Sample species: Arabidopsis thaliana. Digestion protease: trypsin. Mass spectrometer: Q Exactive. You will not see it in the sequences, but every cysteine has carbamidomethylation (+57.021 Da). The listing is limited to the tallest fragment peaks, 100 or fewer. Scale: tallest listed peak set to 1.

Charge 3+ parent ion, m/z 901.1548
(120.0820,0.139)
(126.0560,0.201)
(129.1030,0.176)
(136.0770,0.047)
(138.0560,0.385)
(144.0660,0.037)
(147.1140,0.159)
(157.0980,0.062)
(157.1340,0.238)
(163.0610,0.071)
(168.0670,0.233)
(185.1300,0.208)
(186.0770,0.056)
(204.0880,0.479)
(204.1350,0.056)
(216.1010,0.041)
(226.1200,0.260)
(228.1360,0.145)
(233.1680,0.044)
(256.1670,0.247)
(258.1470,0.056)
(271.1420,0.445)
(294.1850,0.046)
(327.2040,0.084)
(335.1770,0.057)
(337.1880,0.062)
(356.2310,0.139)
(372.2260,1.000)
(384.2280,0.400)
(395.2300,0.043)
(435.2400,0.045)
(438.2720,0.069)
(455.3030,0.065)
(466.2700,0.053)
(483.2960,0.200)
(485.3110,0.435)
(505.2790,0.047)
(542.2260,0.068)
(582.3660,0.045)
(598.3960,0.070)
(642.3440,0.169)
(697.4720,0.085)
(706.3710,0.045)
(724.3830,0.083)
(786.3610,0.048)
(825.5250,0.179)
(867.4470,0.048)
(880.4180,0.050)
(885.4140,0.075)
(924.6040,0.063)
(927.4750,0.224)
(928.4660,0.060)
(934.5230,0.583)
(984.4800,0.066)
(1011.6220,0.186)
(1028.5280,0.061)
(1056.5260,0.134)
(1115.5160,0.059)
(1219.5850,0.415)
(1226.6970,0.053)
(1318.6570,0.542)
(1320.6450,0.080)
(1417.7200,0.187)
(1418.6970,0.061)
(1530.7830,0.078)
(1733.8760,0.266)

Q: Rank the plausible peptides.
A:
1) AIAIMSHPIPNTNDSQSVQVILPQK (0.99)

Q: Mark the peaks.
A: 129.10 y(1)-H2O, 147.11 y(1), 157.13 a(2), 185.13 b(2), 256.17 b(3), 258.15 y(2)-NH3, 327.20 int(VQV), 372.23 y(3), 435.24 int(SHPI), 485.31 y(4), 542.23 int(PNTND), 598.40 y(5), 697.47 y(6), 706.37 b(7)-H2O, 724.38 b(7), 825.53 y(7), 880.42 b(17)-H2O(2+), 924.60 y(8), 934.52 b(9), 1011.62 y(9)